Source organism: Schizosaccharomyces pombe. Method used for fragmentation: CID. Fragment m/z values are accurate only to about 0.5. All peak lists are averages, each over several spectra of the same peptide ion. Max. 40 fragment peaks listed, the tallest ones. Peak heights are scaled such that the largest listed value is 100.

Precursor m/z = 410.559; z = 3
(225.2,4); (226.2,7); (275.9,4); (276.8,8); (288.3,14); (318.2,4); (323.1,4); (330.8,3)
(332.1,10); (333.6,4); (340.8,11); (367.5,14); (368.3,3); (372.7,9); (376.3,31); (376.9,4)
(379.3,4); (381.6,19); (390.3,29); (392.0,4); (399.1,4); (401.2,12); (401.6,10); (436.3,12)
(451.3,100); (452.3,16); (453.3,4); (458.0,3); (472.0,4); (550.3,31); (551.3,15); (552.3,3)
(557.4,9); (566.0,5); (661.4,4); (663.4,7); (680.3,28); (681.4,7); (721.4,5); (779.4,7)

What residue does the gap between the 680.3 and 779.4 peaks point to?
Difference 99.1, in line with valine (V) (residue mass 99.1).

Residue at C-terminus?
Arginine [R].

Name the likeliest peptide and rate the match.
VSHLDQVYIR
Probability: 99%

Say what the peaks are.
288.3 [y2] | 451.3 [y3] | 226.2 [y3(2+)] | 550.3 [y4] | 566.0 [y9(2+)] | 276.8 [b5(2+)] | 680.3 [b6] | 340.8 [b6(2+)] | 779.4 [b7] | 390.3 [b7(2+)] | 661.4 [y5-NH3] | 452.3 [y3 isotope] | 551.3 [y4 isotope] | 681.4 [b6 isotope]

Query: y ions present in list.
y2, y3, y4 and y9.

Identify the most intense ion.
m/z 451.3 is due to y3, that is, the last 3 residues (YIR), charge 1+.